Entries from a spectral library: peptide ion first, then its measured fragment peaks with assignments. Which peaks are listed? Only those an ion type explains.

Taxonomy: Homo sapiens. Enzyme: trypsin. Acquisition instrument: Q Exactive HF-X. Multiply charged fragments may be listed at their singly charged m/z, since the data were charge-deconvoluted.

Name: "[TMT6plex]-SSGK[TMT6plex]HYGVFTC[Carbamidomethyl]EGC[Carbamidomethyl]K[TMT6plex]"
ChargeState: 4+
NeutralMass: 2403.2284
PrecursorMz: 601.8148
Mz: [102.055, 110.072, 120.081, 133.043, 136.076, 230.171, 376.277, 536.308, 593.329, 704.361, 722.373, 790.520, 818.516, 927.580, 955.575, 1090.642, 1118.641, 1175.660, 1246.735, 1274.730, 1393.806, 1421.795]
ab: [9, 58, 13, 10, 18, 82, 59, 12, 39, 6, 12, 6, 31, 26, 75, 14, 23, 100, 57, 43, 8, 8]
label: ["imm E", "imm H", "imm F", "imm C(cam)", "imm Y", "intact tag", "y1+", "y2+", "y3+", "y4-H2O+", "y4+", "a4+", "b4+", "a5+", "b5+", "a6+", "b6+", "b7+", "a8+", "b8+", "a9+", "b9+"]
Probability correct: 99%